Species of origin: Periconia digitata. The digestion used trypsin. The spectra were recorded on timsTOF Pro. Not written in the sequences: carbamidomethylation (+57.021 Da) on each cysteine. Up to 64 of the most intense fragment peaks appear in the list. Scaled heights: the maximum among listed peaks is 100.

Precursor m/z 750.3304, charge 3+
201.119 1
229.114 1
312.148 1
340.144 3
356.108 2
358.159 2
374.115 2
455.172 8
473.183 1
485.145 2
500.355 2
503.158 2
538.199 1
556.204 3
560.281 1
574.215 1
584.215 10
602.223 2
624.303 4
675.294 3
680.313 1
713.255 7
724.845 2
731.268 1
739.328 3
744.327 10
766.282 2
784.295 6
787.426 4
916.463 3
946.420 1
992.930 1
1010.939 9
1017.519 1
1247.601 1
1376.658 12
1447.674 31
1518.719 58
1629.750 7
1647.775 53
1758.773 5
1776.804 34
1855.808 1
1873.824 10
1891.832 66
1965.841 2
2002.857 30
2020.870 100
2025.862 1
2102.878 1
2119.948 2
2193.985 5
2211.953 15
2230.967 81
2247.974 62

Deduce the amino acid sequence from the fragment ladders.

Neutral precursor mass: 2247.969 Da, from m/z 750.3304 at charge 3+.

y series read C-terminus first; origin at water plus a proton (19.018):
y(n) 500.355: +481.337 = an open gap
y(n) 787.426: +287.071 = an open gap
y(n) 916.463: +129.037 = E
y(n) 1017.519: +101.056 = T
y(n) 1247.601: +230.082 = possibly E + T
y(n) 1376.658: +129.057 = E
y(n) 1518.719: +142.061 = a gap consistent with A + A
y(n) 1647.775: +129.056 = E
y(n) 1776.804: +129.029 = E
y(n) 1891.832: +115.028 = D
y(n) 2020.870: +129.038 = E
y(n) 2119.948: +99.078 = V
From the final y ion to the whole peptide (MH+): 129.03 = E

Take a proton (1.007) as the start and read the b series from the N-terminus:
b2 229.114: +228.107 = possibly D + L/I, or E + V, or M + P
b3 358.159: +129.045 = E
b4 473.183: +115.024 = D
b5 602.223: +129.040 = E
b6 731.268: +129.045 = E
b(n) 2102.878: +1371.610 = an open gap
Gap between the last b ion and the whole peptide (MH+, less water): 128.09 = K

Between the cleavages of b 2102.878 and y 500.355, by the precursor mass: 353.25 = an open gap

Partial sequence: EVEDEE<142.061>E<230.082>TE<287.071><353.25>K.

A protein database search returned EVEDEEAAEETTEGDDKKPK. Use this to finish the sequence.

AA accounts for the 142.061 gap (calc. 142.074).
ET accounts for the 230.082 gap (calc. 230.090).
GDD accounts for the 287.071 gap (calc. 287.075).
KKP accounts for the 353.25 gap (calc. 353.243).
Whole peptide: calculated 2247.987 Da, measured 2247.969.

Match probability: 99%
Marked peaks: 500.355 y4+, 787.426 y7+, 916.463 y8+, 1017.519 y9+, 1247.601 y11+, 624.303 y11++, 1376.658 y12+, 1447.674 y13+, 1518.719 y14+, 1647.775 y15+, 1776.804 y16+, 1891.832 y17+, 946.420 y17++, 2020.870 y18+, 1010.939 y18++, 2119.948 y19+, 229.114 b2+, 358.159 b3+, 473.183 b4+, 602.223 b5+, 731.268 b6+, 2102.878 b19+, 680.313 y12-NH3++, 1629.750 y15-H2O+, 1758.773 y16-H2O+, 1873.824 y17-H2O+, 2002.857 y18-H2O+, 340.144 b3-H2O+, 455.172 b4-H2O+, 584.215 b5-H2O+, 713.255 b6-H2O+, 784.295 b7-H2O+, 201.119 a2+, 744.327 precursor-H2O+++, 356.108 int EDE-H2O, 374.115 int EDE, 503.158 int EDEE